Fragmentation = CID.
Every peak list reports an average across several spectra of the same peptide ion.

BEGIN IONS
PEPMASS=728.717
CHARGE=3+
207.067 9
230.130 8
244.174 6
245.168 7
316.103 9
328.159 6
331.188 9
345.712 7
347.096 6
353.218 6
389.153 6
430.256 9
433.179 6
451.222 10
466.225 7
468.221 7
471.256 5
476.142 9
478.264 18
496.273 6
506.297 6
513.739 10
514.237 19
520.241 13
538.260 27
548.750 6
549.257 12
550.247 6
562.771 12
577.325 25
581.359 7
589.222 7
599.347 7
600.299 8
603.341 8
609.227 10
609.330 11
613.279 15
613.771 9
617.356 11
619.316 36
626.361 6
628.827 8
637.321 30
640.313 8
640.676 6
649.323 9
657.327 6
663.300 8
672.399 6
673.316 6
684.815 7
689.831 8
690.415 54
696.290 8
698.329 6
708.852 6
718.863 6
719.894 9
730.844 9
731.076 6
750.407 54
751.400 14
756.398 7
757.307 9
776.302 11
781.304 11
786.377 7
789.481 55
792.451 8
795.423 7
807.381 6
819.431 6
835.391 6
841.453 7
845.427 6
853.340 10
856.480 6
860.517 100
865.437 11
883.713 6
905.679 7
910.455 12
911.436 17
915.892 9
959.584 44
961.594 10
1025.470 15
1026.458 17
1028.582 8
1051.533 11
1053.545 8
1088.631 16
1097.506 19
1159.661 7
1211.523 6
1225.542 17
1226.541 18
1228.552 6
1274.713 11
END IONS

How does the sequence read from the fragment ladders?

The neutral mass is 2183.129 Da for the 3+ precursor at m/z 728.717.

y ladder as read from the C-terminus, with water plus a proton (19.018) as the base:
y ion 331.188: +312.170 = a gap (residues unknown)
y ion 478.264: +147.076 = F
y ion 577.325: +99.061 = V
y ion 690.415: +113.090 = L/I
y ion 789.481: +99.066 = V
y ion 860.517: +71.036 = A
y ion 959.584: +99.067 = V
y ion 1088.631: +129.047 = E
y ion 1159.661: +71.030 = A
Interval from the last y ion to the full peptide (MH+): 1024.48 = a gap (residues unknown)

We read the b series from the N-terminus, starting from a proton (1.007):
b ion 451.222: +450.215 = a gap (residues unknown)
b ion 538.260: +87.038 = S
b ion 637.321: +99.061 = V
b ion 750.407: +113.086 = L/I
b ion 910.455: +160.048 = possibly C + G (order not shown)
b ion 1025.470: +115.015 = D
b ion 1225.542: +200.072 = possibly A + E, or C + P (order not shown)

These singly charged ions give only part of the sequence: [450.215 Da]SVL[160.048 Da]DAEVAVLVF[312.170 Da]. Each L may be isoleucine.

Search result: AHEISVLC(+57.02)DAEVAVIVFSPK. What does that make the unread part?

AHEI weighs 450.223, for the gap of 450.215.
C(+57.02) weighs 160.031, for the gap of 160.048.
SPK weighs 312.180, for the gap of 312.170.
Whole peptide: calculated 2183.130 Da, measured 2183.129.

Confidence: 99%
Ion assignments:
331.188 y3
478.264 y4
577.325 y5
690.415 y6
345.712 y6^2
789.481 y7
860.517 y8
959.584 y9
1088.631 y10
1159.661 y11
1274.713 y12
451.222 b4
538.260 b5
637.321 b6
750.407 b7
910.455 b8
1025.470 b9
548.750 b10^2
1225.542 b11
613.279 b11^2
698.329 b13^2
672.399 y6-H2O
708.852 y13-H2O^2
520.241 b5-H2O
619.316 b6-H2O
609.330 a6
347.096 int. C(+57.02)DA
476.142 int. C(+57.02)DAE
613.771 b11^2+i
751.400 b7+i
1026.458 b9+i
1226.541 b11+i